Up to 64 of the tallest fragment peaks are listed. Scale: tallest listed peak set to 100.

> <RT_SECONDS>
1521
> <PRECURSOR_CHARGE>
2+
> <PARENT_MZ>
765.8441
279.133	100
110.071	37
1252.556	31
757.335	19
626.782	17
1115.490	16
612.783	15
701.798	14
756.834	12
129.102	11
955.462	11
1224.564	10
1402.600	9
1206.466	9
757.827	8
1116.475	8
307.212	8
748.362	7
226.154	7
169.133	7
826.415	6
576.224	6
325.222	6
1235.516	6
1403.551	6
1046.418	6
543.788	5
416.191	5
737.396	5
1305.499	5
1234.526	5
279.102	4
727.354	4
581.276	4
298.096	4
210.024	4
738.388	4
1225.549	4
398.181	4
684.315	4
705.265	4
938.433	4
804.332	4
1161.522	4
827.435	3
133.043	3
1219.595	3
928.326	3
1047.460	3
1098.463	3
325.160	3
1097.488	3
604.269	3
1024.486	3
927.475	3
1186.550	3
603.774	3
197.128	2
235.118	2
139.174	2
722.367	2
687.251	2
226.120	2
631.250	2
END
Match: KPVC[+57.0215]NQVEC[+57.0215]HPY
Est. probability: 99%
Modified residues: carbamidomethylation on C4 and carbamidomethylation on C9; Monoisotopic mass: 1529.6755 Da; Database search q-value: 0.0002; Precursor neutral mass: 1529.674 Da; Order not fixed by the main ion series: N5-Q6, P11-Y12
Assignments: y2 279.133, imm. H 110.071, b10 1252.556, p-NH3 2+ 757.335, b10 2+ 626.782, b9 1115.490, y11 2+ 701.798, p-H2O 2+ 756.834, b8 955.462, a10 1224.564, y11 1402.600, y9 1206.466, b3-H2O 307.212, b2 226.154, internal PV-CO 169.133, b7 826.415, y4 576.224, b3 325.222, b10-NH3 1235.516, y8 1046.418, y3 416.191, b10-H2O 1234.526, b6 727.354, b5-H2O 581.276, internal C[+57.0215]H 298.096, y3-H2O 398.181, y5 705.265, b8-NH3 938.433, y6 804.332, imm. C(cam) 133.043, b9-NH3 1098.463, b9-H2O 1097.488, a8 927.475, internal PV 197.128, internal HP 235.118, y5-H2O 687.251

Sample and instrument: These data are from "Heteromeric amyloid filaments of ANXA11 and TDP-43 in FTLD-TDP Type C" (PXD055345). The sample comes from Homo sapiens. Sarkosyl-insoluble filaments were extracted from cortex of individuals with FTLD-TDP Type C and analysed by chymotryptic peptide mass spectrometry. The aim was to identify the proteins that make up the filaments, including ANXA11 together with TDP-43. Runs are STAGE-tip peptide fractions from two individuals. Conditions of this sample: material: prefrontal cortex, sarkosyl-insoluble filament extract; clinical group: FTLD-TDP type C; extract: sarkosyl-insoluble, chymotrypsin digest; fraction: 2. The proteins were cleaved with chymotrypsin. Mass spectrometer Q Exactive Plus, fragmentation HCD.